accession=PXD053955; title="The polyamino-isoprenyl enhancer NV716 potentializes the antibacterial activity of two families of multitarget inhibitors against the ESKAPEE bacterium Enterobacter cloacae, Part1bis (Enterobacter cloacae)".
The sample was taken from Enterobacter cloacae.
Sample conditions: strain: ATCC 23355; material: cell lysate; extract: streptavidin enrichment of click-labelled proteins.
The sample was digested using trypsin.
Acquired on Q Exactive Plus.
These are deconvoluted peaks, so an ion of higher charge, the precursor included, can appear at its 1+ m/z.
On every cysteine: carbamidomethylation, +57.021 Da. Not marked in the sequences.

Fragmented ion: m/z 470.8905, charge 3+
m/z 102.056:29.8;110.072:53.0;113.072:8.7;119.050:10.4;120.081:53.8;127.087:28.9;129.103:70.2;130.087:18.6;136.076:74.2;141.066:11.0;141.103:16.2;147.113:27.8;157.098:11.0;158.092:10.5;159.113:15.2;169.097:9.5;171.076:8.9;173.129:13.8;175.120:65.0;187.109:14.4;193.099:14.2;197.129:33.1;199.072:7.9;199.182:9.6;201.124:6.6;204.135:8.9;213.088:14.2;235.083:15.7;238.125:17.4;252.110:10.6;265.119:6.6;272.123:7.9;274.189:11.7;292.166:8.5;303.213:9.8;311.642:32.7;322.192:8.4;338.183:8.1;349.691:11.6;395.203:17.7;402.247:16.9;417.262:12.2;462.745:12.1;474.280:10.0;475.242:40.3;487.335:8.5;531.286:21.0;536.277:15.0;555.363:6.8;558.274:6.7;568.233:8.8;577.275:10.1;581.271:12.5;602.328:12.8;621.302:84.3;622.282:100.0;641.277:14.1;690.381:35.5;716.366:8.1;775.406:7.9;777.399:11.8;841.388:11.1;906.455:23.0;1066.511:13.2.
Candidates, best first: {"RNFGM(ox)PAPEGYR": "very strong, 99%"}
Molecular formula: C61H91N19O18S
Calculated mass: 1409.6510 Da
Explained intensity: 41%
Cleavages seen: 6 of 11
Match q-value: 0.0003
Organism: Enterobacter cloacae
Neutral mass: 1409.650 Da
Stretches of unproven order: R1-G4, P6-A7, P8-E9
Assignments: 622.282 = b5+; 621.302 = y5+; 136.076 = imm. Y; 175.120 = y1+; 120.081 = imm. F; 475.242 = b4+; 311.642 = b5++; 102.056 = imm. E; 395.203 = y3+; 238.125 = b4++; 158.092 = y1-NH3+; 338.183 = y2+